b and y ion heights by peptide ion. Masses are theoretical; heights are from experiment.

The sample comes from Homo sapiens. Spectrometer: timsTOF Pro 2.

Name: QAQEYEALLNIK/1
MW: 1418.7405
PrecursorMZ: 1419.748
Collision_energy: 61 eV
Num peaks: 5
600.408 68 y5+
620.267 62 b5+
671.445 100 y6+
820.347 82 b7+
933.431 69 b8+

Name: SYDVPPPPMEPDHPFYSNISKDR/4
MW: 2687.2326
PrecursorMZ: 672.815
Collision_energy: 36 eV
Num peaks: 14
366.130 31 b3+
418.241 63 y3+
465.198 51 b4+
505.273 33 y4+
613.812 100 y10++
682.341 13 y11++
780.345 5 b14++
788.381 34 y13++
819.432 46 y7+
966.949 58 y16++
982.495 18 y8+
1015.475 28 y17++
1129.564 11 y9+
1226.616 20 y10+

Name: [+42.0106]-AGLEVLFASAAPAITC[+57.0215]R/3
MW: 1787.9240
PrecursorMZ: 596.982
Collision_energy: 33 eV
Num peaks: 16
168.078 4 y2++
284.160 48 b3+
359.189 31 y6++
413.203 32 b4+
436.197 41 y3+
512.271 26 b5+
549.281 33 y4+
620.318 45 y5+
625.356 21 b6+
717.371 100 y6+
772.424 42 b7+
788.408 35 y7+
859.445 27 y8+
946.477 81 y9+
1017.515 19 y10+
1164.583 28 y11+

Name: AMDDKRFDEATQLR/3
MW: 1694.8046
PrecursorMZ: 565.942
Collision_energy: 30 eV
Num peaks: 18
416.262 35 y3+
433.139 23 b4+
490.219 100 b8++
517.309 16 y4+
554.740 25 b9++
568.296 42 y9++
588.346 22 y5+
632.344 62 y10++
689.857 45 y11++
717.335 29 b6+
717.389 51 y6+
747.371 68 y12++
761.354 46 b13++
812.891 35 y13++
832.416 11 y7+
979.430 17 b8+
979.484 15 y8+
1179.510 38 b10+

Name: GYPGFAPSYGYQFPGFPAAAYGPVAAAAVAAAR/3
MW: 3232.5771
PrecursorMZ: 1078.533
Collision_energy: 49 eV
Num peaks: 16
318.145 83 b3+
484.288 98 y11++
558.336 42 y6+
593.272 69 b6+
629.373 82 y7+
690.325 60 b7+
700.410 69 y8+
771.447 80 y9+
870.516 65 y10+
899.984 94 y20++
940.420 62 b9+
967.568 38 y11+
1024.590 71 y12+
1187.653 72 y13+
1258.690 50 y14+
1288.563 100 b12+

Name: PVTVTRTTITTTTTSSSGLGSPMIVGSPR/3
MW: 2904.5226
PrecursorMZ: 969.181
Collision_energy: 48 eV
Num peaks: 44
272.172 45 y2+
359.204 39 y3+
380.213 45 y7++
397.245 52 b4+
416.225 49 y4+
428.739 51 y8++
472.255 52 y9++
498.292 34 b5+
515.294 32 y5+
535.814 92 b10++
586.338 49 b11++
628.378 83 y6+
629.335 74 y13++
636.862 62 b12++
672.851 62 y14++
687.385 51 b13++
737.909 56 b14++
755.441 47 b7+
759.418 42 y7+
817.414 48 y17++
856.471 81 y8+
856.489 35 b8+
896.968 42 b18++
943.503 52 y9+
953.510 99 b19++
968.986 54 y20++
969.573 20 b9+
982.021 67 b20++
1000.524 100 y10+
1025.528 28 y21++
1025.537 63 b21++
1070.620 22 b10+
1113.609 31 y11+
1139.583 19 b23++
1170.630 32 y12+
1171.668 44 b11+
1196.125 69 b24++
1245.660 25 b25++
1257.662 26 y13+
1272.716 52 b12+
1344.694 16 y14+
1373.763 28 b13+
1431.726 24 y15+
1474.811 22 b14+

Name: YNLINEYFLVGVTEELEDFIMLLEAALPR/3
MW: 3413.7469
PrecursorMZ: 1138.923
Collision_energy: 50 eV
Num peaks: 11
272.172 76 y2+
385.256 100 y3+
656.373 60 y6+
747.367 87 b6+
769.457 84 y7+
882.541 40 y8+
910.430 74 b7+
1013.581 64 y9+
1126.665 44 y10+
1179.635 9 y21++
1269.651 51 b10+